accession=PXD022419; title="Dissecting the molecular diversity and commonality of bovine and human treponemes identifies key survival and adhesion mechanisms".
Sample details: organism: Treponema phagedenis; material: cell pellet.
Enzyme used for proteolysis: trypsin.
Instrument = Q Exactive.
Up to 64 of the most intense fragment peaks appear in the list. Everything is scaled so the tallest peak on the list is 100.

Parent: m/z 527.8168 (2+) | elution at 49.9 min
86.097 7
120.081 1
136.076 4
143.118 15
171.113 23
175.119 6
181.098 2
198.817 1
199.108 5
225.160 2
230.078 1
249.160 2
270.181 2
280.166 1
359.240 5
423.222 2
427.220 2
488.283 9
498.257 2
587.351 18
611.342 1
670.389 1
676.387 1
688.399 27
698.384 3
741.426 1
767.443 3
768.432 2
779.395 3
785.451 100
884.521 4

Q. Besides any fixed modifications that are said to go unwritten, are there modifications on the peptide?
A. No modification to report.

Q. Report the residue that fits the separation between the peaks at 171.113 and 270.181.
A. The residue matching the gap of 99.068 is valine (V), residue mass 99.068.

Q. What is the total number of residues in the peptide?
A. The peptide is 10 residues long.

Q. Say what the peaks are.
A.
175.119	y1
359.240	y3
488.283	y4
587.351	y5
688.399	y6
785.451	y7
884.521	y8
171.113	b2
270.181	b3
670.389	y6-H2O
768.432	y7-NH3
143.118	a2
181.098	PT-H2O internal
199.108	PT internal
427.220	PTVE internal
498.257	PTVEA internal
611.342	PTVEAL internal
86.097	imm L/I

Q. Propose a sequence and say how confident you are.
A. GIVPTVEALR
Confidence: secure

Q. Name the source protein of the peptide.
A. Translation initiation factor IF-3 (infC, A0A0B7H244, Treponema phagedenis), residues 29 to 38.

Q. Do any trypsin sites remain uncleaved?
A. It has none.